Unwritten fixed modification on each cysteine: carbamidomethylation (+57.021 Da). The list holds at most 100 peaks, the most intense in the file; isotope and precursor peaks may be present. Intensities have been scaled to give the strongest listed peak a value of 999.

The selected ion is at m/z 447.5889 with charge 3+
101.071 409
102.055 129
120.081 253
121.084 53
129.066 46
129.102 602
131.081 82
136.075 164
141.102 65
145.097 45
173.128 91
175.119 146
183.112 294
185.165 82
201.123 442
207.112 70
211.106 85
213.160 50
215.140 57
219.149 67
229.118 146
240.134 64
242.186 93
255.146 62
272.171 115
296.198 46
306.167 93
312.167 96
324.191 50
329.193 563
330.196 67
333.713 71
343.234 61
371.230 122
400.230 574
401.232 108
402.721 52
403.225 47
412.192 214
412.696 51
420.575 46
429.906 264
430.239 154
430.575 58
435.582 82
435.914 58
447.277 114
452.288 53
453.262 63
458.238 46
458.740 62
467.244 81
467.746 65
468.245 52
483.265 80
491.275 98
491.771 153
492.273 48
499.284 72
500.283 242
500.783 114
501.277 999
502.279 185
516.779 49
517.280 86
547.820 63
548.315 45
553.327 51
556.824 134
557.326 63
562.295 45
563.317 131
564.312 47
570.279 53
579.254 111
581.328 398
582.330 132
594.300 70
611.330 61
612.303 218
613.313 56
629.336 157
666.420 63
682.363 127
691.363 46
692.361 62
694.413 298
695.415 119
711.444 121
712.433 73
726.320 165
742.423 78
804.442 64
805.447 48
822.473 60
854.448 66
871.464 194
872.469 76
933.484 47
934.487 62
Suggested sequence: EVIKEIQTAGPR
Confidence: firm
Other candidates: none
Modified residues: none
Formula: C58H101N17O19
Calculated mass: 1339.7460 Da
Mass error: -0.8 ppm
Cleavages seen: 10 of 11
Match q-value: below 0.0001
Protein: OmpA family protein (DWX27_06550, A0A3E4I2T6)
Residues: 275-286
Organism: Bacteroides intestinalis
Order not shown by the fragments: E1-V2
Ion assignments: imm(Q) = 101.071 | a1+ = 102.055 | internal AG = 129.066 | y1+ = 175.119 | internal VI-CO = 185.165 | a2+ = 201.123 | b2-H2O+ = 211.106 | internal VI = 213.160 | b2+ = 229.118 | internal IK = 242.186 | y2-NH3+ = 255.146 | y2+ = 272.171 | y6-H2O++ = 306.167 | y3-NH3+ = 312.167 | b3-H2O+ = 324.191 | y3+ = 329.193 | y3+ isotope = 330.196 | internal IKE = 371.230 | y4+ = 400.230 | y4+ isotope = 401.232 | b4-H2O+ = 452.288 | y5-H2O+ = 483.265 | y9-H2O++ = 491.275 | y9-NH3++ = 491.771 | y9-NH3++ isotope = 492.273 | internal KEIQ = 499.284 | y9++ = 500.283 | y9++ isotope = 500.783 | y5+ = 501.277 | y5+ isotope = 502.279 | y10-H2O++ = 547.820 | y10-NH3++ = 548.315 | y10++ = 556.824 | y10++ isotope = 557.326 | b5-H2O+ = 581.328 | b5-H2O+ isotope = 582.330 | y6-H2O+ = 611.330 | y6-NH3+ = 612.303 | y6+ = 629.336 | b6-H2O+ = 694.413 | b6-H2O+ isotope = 695.415 | y7+ = 742.423 | b7-H2O+ = 822.473 | y8+ = 871.464 | y8+ isotope = 872.469

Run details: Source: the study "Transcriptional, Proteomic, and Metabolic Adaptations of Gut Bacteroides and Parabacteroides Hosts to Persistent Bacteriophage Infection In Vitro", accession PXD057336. Digestion was done with trypsin. Measured on Orbitrap Exploris 480 (HCD).